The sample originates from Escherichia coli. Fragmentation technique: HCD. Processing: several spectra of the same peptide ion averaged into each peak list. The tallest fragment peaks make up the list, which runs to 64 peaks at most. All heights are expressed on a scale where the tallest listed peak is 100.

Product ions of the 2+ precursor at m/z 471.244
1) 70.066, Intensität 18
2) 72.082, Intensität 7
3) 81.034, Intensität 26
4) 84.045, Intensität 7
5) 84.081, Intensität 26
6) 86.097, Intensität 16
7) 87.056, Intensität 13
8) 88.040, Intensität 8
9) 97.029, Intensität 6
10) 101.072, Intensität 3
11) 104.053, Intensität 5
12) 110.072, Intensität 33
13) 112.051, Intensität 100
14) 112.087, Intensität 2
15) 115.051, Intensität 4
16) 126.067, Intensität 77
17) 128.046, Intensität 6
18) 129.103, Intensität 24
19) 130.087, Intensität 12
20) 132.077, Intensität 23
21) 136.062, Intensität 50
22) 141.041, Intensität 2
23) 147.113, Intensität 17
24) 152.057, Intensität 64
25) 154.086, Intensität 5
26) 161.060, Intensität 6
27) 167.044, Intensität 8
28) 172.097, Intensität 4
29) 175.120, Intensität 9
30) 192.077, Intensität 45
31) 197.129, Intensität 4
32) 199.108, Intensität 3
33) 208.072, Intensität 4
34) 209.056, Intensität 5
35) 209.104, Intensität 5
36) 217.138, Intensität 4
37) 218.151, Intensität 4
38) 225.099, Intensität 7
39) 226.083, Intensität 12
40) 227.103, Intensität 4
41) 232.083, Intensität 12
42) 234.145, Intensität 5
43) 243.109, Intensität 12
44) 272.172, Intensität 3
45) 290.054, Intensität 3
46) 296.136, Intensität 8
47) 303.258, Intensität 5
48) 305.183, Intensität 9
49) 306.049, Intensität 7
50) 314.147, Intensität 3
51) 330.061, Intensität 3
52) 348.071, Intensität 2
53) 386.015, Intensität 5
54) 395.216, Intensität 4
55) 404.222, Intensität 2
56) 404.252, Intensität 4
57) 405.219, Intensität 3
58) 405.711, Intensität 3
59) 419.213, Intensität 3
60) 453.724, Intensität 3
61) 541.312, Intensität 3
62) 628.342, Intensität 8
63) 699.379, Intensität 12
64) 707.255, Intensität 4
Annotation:
147.113 y1
218.151 y2
305.183 y3
404.252 y4
541.312 y5
628.342 y6
699.379 y7
243.109 b2
314.147 b3
129.103 y1-H2O
130.087 y1-NH3
405.219 y8-H2O++
405.711 y8-NH3++
225.099 b2-H2O
226.083 b2-NH3
296.136 b3-H2O
87.056 a1
72.082 Imm-V
84.045 Imm-Q-NH3
84.081 Imm-K-NH3
101.072 Imm-Q
110.072 Imm-H
Peptide call: NQASHVSAK
Certainty: 99%
Also possible: none found
Explained intensity: 29% | Bond coverage: 7 of 8 | From protein: Lactose operon repressor (lacI, P03023) | Position in protein: 25-33 | Species: Escherichia coli